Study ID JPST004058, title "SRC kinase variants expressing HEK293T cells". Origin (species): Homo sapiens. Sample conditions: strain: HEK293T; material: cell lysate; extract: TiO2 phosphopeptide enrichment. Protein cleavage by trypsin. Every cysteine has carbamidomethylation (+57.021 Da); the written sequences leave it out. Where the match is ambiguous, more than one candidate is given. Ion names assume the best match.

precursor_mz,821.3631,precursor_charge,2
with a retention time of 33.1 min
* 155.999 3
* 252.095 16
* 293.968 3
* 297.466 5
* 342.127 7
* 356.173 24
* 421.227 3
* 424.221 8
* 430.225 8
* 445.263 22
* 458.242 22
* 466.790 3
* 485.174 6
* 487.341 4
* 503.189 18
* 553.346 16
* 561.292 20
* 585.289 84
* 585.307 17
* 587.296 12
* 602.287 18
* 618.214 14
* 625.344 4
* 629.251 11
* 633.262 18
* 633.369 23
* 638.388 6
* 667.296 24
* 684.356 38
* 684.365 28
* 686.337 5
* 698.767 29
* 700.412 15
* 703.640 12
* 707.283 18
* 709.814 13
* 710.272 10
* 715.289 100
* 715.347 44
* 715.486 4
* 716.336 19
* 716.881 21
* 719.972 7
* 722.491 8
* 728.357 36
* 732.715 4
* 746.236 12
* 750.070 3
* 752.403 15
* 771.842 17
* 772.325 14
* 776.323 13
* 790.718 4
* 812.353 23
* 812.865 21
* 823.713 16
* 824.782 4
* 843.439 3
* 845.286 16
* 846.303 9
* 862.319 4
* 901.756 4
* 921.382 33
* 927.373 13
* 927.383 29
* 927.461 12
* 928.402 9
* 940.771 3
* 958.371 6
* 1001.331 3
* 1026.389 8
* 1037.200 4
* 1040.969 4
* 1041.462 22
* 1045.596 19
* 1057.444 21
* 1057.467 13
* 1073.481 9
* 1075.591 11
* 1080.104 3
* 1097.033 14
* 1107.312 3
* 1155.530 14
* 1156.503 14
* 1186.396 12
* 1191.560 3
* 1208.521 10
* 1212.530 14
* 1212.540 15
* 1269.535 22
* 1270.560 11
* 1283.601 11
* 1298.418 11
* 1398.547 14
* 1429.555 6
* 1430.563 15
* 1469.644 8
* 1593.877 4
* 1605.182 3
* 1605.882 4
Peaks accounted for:
| m/z | ion |
|---|---|
| 585.29 | y5 |
| 684.36 | y6 +V |
| 927.38 | y7 +Y[+79.9663] |
| 1212.53 | y10 +GDI |
| 1269.54 | y11 +G |
| 1429.56 | y12 +C |
| 715.29 | y12²⁺ |
| 771.84 | y13²⁺ +L |
| 715.35 | b7 |
| 958.37 | b8 +Y[+79.9663] |
| 1057.44 | b9 +V |
| 1398.55 | b12 +PED |
| 812.35 | p-H2O²⁺ |
| 812.87 | p-NH3²⁺ |
| 342.13 | internal PED |
Sequence: VLCGGDIY[+79.9663]VPEDPK
Chance of being right: 99%
PTMs: phosphorylation on Y8 | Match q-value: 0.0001 | Protein match: 4-trimethylaminobutyraldehyde dehydrogenase (ALDH9A1, P49189) | Organism: Homo sapiens | Neutral mass: 1640.712 Da | Residues the ladder does not order: G5-I7, P10-D12, P13-K14